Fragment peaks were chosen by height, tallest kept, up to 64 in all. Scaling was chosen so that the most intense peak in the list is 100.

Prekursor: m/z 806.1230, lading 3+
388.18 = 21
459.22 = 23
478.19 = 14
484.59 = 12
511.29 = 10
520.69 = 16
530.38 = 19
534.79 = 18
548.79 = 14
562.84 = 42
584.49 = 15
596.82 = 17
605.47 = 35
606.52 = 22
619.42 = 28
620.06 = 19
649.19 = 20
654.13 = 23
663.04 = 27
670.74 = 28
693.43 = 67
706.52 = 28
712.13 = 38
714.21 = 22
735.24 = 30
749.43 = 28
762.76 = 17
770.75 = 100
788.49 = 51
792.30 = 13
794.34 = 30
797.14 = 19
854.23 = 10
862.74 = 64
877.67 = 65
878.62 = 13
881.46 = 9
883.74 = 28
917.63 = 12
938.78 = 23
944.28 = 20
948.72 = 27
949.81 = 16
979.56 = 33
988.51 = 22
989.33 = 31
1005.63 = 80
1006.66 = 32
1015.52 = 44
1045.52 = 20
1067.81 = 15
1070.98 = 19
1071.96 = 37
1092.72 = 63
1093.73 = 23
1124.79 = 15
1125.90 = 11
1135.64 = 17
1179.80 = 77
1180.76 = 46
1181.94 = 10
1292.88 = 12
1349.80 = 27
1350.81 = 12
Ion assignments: y5 = 530.38, y6 +Y = 693.43, y8 +AI = 877.67, y9 +A = 948.72, y10 +G = 1005.63, y11 +S = 1092.72, y12 +S = 1179.80, y13 +I = 1292.88, y14 +G = 1349.80, b5 = 584.49, b8 +EGI = 883.74, b10 +LA = 1067.81, b10²⁺ = 534.79, b11 +G = 1124.79, b11²⁺ = 562.84, b12²⁺ +I = 619.42, b13²⁺ +S = 663.04, b14²⁺ +S = 706.52, b15²⁺ +G = 735.24, b18²⁺ +AAI = 862.74, b19²⁺ +Y = 944.28, b20²⁺ +A = 979.56, b21²⁺ +A = 1015.52, b22²⁺ +I = 1071.96, b23²⁺ +Q = 1135.64, y7-H2O = 788.49, b17-H2O²⁺ = 797.14, b16²⁺ or b7 = 770.75, y8 13C = 878.62, y9 13C = 949.81, y10 13C = 1006.66, y11 13C = 1093.73, b11 13C = 1125.90, y12 13C = 1180.76, y14 13C = 1350.81
Suggested sequence: RVAKEEGILAGISSGAAIYAAIQK (confident)
PTMs: none; Molecular formula: C107H182N30O33; Theoretical neutral mass: 2415.3486 Da; Matched intensity: 68%; Protein match: Cysteine synthase (cysK, P63870); Location: 256-279; Species: Staphylococcus aureus; Stretches of unproven order: R1-E5, E6-I8, L9-A10, A17-I18

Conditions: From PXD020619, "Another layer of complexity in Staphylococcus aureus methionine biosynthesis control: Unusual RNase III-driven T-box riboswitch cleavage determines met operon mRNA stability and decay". This one is from Staphylococcus aureus subsp. aureus str. Newman. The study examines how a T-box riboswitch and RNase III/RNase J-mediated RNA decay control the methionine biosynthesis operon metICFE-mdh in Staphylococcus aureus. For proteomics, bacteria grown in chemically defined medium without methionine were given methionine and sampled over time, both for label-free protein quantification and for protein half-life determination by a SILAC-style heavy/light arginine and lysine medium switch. Digestion of the proteins employed trypsin. MS2 resolution: low (0.5 m/z tolerance).